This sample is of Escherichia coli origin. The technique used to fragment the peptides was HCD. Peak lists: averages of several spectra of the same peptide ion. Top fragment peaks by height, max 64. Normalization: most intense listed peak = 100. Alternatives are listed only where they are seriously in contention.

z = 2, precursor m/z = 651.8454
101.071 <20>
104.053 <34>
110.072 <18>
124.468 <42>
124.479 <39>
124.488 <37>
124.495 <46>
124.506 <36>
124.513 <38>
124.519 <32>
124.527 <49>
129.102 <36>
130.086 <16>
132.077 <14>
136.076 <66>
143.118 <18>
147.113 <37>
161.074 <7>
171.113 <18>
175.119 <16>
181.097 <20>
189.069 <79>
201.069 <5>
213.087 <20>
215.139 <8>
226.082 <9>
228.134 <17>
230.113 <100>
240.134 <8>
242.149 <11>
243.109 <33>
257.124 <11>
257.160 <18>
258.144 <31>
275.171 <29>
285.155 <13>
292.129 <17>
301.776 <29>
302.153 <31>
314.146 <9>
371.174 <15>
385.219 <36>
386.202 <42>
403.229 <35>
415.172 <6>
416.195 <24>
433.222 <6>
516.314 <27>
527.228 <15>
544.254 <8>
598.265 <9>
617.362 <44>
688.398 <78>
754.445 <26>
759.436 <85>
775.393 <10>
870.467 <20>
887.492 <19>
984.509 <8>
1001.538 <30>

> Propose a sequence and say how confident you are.
MGLNQAATIQQK (99%)

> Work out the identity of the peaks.
* 101.071 = Imm-Q
* 104.053 = Imm-M
* 129.102 = y(1)-H2O
* 130.086 = y(1)-NH3
* 143.118 = internal GL-CO
* 147.113 = y(1)
* 161.074 = a(2)
* 171.113 = internal GL
* 189.069 = b(2)
* 215.139 = internal TI
* 228.134 = internal LN
* 242.149 = internal IQ
* 243.109 = internal NQ
* 257.124 = internal QQ
* 257.160 = y(2)-H2O
* 258.144 = y(2)-NH3
* 275.171 = y(2)
* 285.155 = internal GLN
* 302.153 = b(3)
* 314.146 = internal NQA
* 385.219 = y(3)-H2O
* 386.202 = y(3)-NH3
* 403.229 = y(3)
* 416.195 = b(4)
* 516.314 = y(4)
* 527.228 = b(5)-NH3
* 544.254 = b(5)
* 598.265 = b(6)-NH3
* 617.362 = y(5)
* 688.398 = y(6)
* 759.436 = y(7)
* 870.467 = y(8)-NH3
* 887.492 = y(8)
* 984.509 = y(9)-NH3
* 1001.538 = y(9)

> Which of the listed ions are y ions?
y1, y2, y3, y4, y5, y6, y7, y8 and y9.

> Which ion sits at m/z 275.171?
Peak m/z 275.171 -> y(2): the last 2 residues (QK), charge 1+.